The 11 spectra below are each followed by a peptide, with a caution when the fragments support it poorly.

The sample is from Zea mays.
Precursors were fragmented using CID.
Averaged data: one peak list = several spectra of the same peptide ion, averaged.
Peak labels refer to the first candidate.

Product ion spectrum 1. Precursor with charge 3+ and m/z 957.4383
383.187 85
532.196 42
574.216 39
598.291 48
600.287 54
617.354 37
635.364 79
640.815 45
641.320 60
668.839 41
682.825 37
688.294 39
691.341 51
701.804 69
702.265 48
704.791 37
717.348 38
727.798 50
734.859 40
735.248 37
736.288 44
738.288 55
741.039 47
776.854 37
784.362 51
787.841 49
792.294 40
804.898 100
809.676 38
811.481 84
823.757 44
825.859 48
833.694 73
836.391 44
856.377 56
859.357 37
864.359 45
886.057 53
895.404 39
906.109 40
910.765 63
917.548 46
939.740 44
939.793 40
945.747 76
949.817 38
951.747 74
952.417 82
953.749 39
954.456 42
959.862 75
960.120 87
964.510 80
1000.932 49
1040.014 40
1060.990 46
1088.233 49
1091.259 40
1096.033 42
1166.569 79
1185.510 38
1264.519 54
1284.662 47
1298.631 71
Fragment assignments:
b_5: 598.291
int(NWIW): 600.287
y_5-H2O: 617.354
y_5: 635.364
y_11++: 640.815
y_11++ M+1: 641.320
y_12-NH3++: 682.825
y_12++: 691.341
y_13++: 734.859
y_14-NH3++: 776.854
b_6: 784.362
precursor-NH3+++: 951.747
b_8-H2O: 952.417
y_8: 964.510
y_10: 1166.569
Leading candidate: SPNWIWADTDDTSTNN(deam)SDTLFEVIK
How sure: good, 85%
Other contenders: SPNWIWADTDDTSTN(deam)NSDTLFEVIK [speculative, 5%]

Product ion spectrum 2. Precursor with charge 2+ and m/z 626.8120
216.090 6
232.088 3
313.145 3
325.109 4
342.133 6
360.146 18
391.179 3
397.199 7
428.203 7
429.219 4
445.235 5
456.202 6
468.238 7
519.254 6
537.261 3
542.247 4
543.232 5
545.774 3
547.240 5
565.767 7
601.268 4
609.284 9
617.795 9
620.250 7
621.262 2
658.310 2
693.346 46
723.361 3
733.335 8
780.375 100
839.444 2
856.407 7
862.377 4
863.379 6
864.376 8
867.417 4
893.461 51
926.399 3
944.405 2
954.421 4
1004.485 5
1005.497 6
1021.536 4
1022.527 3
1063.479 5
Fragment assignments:
int(SQ): 216.090
b_3: 232.088
int(SPQ): 313.145
b_4-H2O: 342.133
b_4: 360.146
y_3: 397.199
b_5-NH3: 456.202
y_4: 468.238
b_6-H2O: 542.247
b_6-NH3: 543.232
y_10-H2O++: 545.774
int(PQASY): 547.240
precursor-H2O++: 617.795
y_6: 693.346
y_7: 780.375
b_9: 856.407
y_8: 893.461
b_10-NH3: 926.399
y_9-NH3: 1004.485
y_9-NH3 M+1: 1005.497
Leading candidate: SGSQISPQASYK
How sure: firm, 99%

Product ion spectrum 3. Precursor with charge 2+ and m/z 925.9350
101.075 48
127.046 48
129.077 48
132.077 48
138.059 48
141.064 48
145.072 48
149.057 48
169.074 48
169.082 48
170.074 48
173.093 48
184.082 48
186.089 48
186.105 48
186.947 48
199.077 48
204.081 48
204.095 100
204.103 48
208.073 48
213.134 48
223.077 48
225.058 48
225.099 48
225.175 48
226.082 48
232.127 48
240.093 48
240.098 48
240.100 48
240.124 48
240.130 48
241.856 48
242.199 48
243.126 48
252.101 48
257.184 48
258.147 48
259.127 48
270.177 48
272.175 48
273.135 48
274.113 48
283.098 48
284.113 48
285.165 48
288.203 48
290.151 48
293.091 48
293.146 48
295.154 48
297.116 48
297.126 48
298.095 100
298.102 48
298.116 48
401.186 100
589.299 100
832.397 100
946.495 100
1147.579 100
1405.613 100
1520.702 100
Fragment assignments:
y_2-H2O: 186.089
y_2: 204.095
a_2: 242.199
b_5: 589.299
b_7: 832.397
Leading candidate: RIFGDQDAAATTTGNQQG
How sure: tentative, 60%
Other contenders: anything else [tentative, 40%]

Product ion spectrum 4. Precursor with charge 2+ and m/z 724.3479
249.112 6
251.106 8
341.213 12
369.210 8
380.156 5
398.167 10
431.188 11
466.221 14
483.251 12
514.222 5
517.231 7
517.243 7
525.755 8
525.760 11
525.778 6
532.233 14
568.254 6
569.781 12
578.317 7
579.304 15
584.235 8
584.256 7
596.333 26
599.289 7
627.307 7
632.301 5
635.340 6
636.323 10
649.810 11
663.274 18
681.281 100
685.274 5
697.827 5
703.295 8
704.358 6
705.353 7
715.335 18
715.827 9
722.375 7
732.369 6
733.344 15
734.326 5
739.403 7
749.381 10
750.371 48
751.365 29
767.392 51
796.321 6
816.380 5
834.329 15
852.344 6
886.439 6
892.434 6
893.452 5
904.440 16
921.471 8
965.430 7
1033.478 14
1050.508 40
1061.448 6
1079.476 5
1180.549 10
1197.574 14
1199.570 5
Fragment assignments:
y_2: 251.106
a_4: 341.213
b_4: 369.210
y_3-H2O: 380.156
y_3: 398.167
int(PGEF): 431.188
b_5-NH3: 466.221
b_5: 483.251
int(PGEFT): 532.233
b_6-H2O: 578.317
b_6-NH3: 579.304
y_5: 584.235
b_6: 596.333
b_7-H2O: 635.340
b_7-NH3: 636.323
y_6-H2O: 663.274
y_6: 681.281
precursor-H2O++: 715.335
precursor-NH3++: 715.827
a_8: 739.403
b_8-H2O: 749.381
b_8-NH3: 750.371
b_8-NH3 M+1: 751.365
b_8: 767.392
y_8-H2O: 834.329
y_8: 852.344
b_10-NH3: 904.440
b_10: 921.471
y_9: 965.430
b_11-NH3: 1033.478
b_11: 1050.508
y_10-H2O: 1061.448
y_10: 1079.476
b_12-NH3: 1180.549
b_12: 1197.574
Leading candidate: TGPINLGNPGEFTM
How sure: firm, 99%

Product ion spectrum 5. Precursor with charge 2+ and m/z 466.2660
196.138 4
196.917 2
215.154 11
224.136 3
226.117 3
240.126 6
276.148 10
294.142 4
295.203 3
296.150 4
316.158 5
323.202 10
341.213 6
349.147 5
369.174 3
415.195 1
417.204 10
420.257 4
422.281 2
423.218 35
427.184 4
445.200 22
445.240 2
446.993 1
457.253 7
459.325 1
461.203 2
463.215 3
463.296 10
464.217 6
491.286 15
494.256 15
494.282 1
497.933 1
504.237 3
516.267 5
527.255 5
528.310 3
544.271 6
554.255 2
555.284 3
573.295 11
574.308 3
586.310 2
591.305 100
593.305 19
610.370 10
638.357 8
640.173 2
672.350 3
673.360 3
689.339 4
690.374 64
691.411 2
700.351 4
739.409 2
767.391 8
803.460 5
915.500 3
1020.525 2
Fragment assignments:
b_2-H2O: 224.136
y_2: 276.148
y_5++: 296.150
int(PAF): 316.158
b_3-H2O: 323.202
b_3: 341.213
b_4-H2O: 420.257
y_3: 423.218
int(PAFE): 445.200
precursor-H2O++: 457.253
b_5-H2O: 491.286
y_4: 494.256
y_5-H2O: 573.295
y_5-H2O M+1: 574.308
y_5: 591.305
b_6-H2O: 638.357
y_6-H2O: 672.350
y_6: 690.374
b_7-H2O: 767.391
y_7: 803.460
Leading candidate: QIVPAFEK
How sure: firm, 99%

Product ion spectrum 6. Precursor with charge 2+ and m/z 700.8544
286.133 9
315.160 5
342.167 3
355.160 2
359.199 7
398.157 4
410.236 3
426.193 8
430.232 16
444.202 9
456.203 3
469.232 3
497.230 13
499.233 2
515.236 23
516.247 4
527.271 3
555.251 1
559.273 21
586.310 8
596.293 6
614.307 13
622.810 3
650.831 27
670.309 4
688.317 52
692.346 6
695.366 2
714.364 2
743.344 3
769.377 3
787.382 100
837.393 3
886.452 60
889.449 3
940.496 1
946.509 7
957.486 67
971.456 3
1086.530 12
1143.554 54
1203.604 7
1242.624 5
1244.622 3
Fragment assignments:
int(VGE): 286.133
b_4: 315.160
y_3-NH3: 342.167
y_3: 359.199
b_5-H2O: 426.193
y_4: 430.232
b_5: 444.202
b_6-H2O: 497.230
b_6: 515.236
b_6 M+1: 516.247
y_5: 559.273
a_7: 586.310
b_7-H2O: 596.293
b_7: 614.307
y_6-H2O: 670.309
y_6: 688.317
b_8-H2O: 695.366
y_7-H2O: 769.377
y_7: 787.382
y_8: 886.452
y_9: 957.486
b_10: 971.456
y_10: 1086.530
y_11: 1143.554
y_12: 1242.624
Leading candidate: SAVGEAVVEEASPR
How sure: firm, 99%

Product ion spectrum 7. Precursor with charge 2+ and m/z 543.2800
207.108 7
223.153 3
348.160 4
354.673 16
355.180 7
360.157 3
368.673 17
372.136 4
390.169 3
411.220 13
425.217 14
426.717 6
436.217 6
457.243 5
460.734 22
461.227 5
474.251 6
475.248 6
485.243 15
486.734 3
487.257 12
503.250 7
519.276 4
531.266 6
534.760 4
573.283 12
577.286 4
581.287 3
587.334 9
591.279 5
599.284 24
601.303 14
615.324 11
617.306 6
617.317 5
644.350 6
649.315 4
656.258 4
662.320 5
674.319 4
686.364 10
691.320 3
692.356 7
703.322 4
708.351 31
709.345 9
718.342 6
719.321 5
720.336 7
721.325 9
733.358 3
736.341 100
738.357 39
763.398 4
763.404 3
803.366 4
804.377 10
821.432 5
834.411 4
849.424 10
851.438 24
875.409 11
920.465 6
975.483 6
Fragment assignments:
a_2: 207.108
b_6-NH3++: 360.157
b_6++: 368.673
b_7++: 425.217
int(NHLA): 436.217
a_4: 457.243
b_8++: 460.734
b_4: 485.243
y_4: 487.257
precursor-NH3++: 534.760
b_5: 599.284
y_5: 601.303
a_6: 708.351
a_6 M+1: 709.345
b_6-NH3: 719.321
y_6-NH3: 721.325
b_6: 736.341
y_6: 738.357
a_7: 821.432
y_7-NH3: 834.411
b_7: 849.424
y_7: 851.438
b_8: 920.465
Leading candidate: SFIHNHLAF
How sure: firm, 99%

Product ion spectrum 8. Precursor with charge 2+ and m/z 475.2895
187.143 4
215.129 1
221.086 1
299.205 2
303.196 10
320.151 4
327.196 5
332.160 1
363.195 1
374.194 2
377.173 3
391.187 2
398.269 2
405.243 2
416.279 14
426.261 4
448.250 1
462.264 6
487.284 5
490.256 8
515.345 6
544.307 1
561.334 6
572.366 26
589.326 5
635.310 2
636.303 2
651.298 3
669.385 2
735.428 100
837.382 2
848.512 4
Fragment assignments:
a_2: 187.143
int(YG): 221.086
y_3: 303.196
int(YGV): 320.151
int(GVLG): 327.196
y_4-H2O: 398.269
y_4: 416.279
y_5: 515.345
y_6: 572.366
y_7: 735.428
y_8: 848.512
Leading candidate: TIYGVLGVK
How sure: firm, 99%

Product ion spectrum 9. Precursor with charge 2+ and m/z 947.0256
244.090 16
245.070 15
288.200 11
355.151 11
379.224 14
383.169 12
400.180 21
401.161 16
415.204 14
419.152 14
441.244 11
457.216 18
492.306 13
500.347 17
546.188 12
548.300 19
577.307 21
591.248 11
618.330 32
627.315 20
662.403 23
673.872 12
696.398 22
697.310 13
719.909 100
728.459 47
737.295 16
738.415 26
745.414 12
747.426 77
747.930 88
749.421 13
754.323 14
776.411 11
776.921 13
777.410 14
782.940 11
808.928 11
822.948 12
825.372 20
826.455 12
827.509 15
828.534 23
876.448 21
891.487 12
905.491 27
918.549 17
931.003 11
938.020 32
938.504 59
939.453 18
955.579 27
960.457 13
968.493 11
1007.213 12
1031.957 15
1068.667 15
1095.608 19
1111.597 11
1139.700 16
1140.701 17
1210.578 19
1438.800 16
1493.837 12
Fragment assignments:
y_2: 288.200
int(PQE): 355.151
b_4: 400.180
y_4: 500.347
y_6: 728.459
b_7-NH3: 737.295
y_13-H2O++: 738.415
y_13++: 747.426
y_13++ M+1: 747.930
b_7: 754.323
y_14++: 782.940
b_8: 825.372
y_7: 827.509
precursor-H2O++: 938.020
precursor-NH3++: 938.504
y_8: 955.579
y_9: 1068.667
y_10: 1139.700
y_10 M+1: 1140.701
y_13: 1493.837
Leading candidate: QAEAPQEALQVLDIVLR
How sure: firm, 99%

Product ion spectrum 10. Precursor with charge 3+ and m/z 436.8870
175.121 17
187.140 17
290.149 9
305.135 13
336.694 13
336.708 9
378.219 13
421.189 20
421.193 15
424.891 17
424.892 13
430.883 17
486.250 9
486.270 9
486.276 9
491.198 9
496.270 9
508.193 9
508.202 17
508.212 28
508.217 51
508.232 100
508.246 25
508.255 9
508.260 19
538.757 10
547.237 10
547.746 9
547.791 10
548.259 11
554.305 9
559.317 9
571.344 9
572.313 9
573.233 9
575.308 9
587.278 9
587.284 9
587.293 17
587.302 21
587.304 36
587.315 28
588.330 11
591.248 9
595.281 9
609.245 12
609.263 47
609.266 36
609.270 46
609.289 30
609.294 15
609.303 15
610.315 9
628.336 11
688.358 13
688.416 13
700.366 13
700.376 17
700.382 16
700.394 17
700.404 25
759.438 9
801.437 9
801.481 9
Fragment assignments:
y_1: 175.121
a_2: 187.140
y_2: 290.149
y_5++: 305.135
y_3: 421.189
precursor-H2O+++: 430.883
int(LKDE): 486.250
y_4-NH3: 491.198
y_4: 508.217
y_9-H2O++: 538.757
y_9++: 547.746
a_5: 559.317
b_5: 587.304
y_5-H2O: 591.248
y_10-H2O++: 595.281
y_5: 609.266
b_6: 700.382
b_7: 801.437
Leading candidate: TLKDELTSMDR
How sure: firm, 99%

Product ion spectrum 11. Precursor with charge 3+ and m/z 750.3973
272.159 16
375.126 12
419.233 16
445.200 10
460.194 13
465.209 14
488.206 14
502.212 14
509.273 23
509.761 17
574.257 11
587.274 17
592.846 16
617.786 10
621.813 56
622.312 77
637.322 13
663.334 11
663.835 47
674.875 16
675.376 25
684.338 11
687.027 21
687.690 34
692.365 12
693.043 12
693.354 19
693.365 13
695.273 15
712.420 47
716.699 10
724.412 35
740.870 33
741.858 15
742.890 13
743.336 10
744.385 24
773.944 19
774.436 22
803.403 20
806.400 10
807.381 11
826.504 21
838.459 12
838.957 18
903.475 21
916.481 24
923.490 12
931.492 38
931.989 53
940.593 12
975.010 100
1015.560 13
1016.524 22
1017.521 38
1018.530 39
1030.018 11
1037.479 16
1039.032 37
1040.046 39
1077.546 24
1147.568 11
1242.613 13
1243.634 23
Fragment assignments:
b_5: 445.200
y_14++: 674.875
y_14++ M+1: 675.376
y_8: 712.420
y_22+++: 716.699
y_15++: 724.412
precursor-H2O+++: 744.385
y_16++: 773.944
y_16++ M+1: 774.436
y_17++: 838.459
y_17++ M+1: 838.957
y_19++: 931.492
y_19++ M+1: 931.989
y_20++: 975.010
b_21++: 1016.524
y_21-H2O++: 1030.018
y_21++: 1039.032
Leading candidate: TAQSGEEVVADSHLLPAVAVGAK
How sure: good, 90%